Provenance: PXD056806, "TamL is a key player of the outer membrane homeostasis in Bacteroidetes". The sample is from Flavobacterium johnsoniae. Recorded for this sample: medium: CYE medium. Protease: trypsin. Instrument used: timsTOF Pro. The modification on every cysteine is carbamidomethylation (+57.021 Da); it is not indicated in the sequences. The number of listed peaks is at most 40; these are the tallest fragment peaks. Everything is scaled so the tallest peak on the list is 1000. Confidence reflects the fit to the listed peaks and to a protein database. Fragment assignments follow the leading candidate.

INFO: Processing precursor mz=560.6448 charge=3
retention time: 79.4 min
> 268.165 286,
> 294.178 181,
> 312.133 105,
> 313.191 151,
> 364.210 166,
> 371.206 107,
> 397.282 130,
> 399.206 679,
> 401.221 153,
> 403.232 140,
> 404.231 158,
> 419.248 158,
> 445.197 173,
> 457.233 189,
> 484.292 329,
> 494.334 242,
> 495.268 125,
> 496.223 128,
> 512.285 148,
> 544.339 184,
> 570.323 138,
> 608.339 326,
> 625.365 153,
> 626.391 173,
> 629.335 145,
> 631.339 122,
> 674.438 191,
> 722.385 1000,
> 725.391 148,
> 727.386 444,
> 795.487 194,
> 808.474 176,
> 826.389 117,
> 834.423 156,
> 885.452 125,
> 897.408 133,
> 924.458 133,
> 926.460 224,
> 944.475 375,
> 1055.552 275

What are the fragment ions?
268.165  int. LPG
294.178  y2
399.206  int. PGLM
494.334  b5
608.339  y5
625.365  b6
722.385  y6
727.386  y13(2+)
795.487  b8
885.452  y7
924.458  y8-18
1055.552  y9

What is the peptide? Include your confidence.
LLPGLMIGYNLNSFK
Match confidence: confident, 99%

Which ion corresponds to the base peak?
Peak at m/z 722.385, assigned y6: the last 6 residues (NLNSFK), charge 1+.

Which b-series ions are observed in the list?
b5, b6 and b8.

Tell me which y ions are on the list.
y2, y5, y6, y7, y9 and y13.

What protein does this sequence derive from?
Cobalt-zinc-cadmium resistance protein CzcA (SAMN05444388_1253, A0A1M6Y2J2), residues 1294 to 1308.